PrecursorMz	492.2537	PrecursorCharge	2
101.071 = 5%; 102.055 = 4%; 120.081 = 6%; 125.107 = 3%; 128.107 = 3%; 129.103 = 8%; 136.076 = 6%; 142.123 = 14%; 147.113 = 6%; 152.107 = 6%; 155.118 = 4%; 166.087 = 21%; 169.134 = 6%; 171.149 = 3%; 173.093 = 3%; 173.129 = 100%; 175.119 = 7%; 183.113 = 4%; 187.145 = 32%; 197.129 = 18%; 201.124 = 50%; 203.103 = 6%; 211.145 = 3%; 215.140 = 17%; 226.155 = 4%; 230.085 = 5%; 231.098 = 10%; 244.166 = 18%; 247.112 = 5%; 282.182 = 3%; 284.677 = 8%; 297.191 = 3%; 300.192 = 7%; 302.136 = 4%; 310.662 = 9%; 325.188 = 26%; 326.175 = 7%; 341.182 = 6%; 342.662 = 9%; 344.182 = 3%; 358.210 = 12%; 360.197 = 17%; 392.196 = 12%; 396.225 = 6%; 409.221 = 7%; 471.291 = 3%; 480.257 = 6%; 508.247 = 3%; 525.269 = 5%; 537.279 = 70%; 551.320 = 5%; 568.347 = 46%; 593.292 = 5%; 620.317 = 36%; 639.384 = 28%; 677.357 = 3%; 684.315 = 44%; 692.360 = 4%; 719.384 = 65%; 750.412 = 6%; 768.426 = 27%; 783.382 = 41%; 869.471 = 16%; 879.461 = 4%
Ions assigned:
- y1+ +R, 175.119
- y3+ +SF, 409.221
- y4+ +A, 480.257
- y5+ +G, 537.279
- y6+ +M(ox), 684.315
- y6++, 342.662
- y7+ +V, 783.382
- y7++, 392.196
- b2+ +TV, 201.124
- b3+ +V, 300.192
- y6-CH4SO+, 620.317
- y6-CH4SO++, 310.662
- y7-CH4SO+, 719.384
- y7-CH4SO++, 360.197
- b2-H2O+, 183.113
- b3-H2O+, 282.182
- a2+, 173.129
- immonium F, 120.081
Possible peptides:
1. TVVM(ox)GASFR (99%)
Modifications: oxidation on M4
Molecular formula: C42H70N12O13S
Bond coverage: 6 of 8
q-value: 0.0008

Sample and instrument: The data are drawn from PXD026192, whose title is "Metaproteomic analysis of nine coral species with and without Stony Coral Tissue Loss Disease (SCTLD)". Recorded for this sample: organism: Pseudodiploria strigosa; material: coral nubbin (tissue with skeleton). Proteins were digested with trypsin. Instrument used: Orbitrap Fusion Lumos.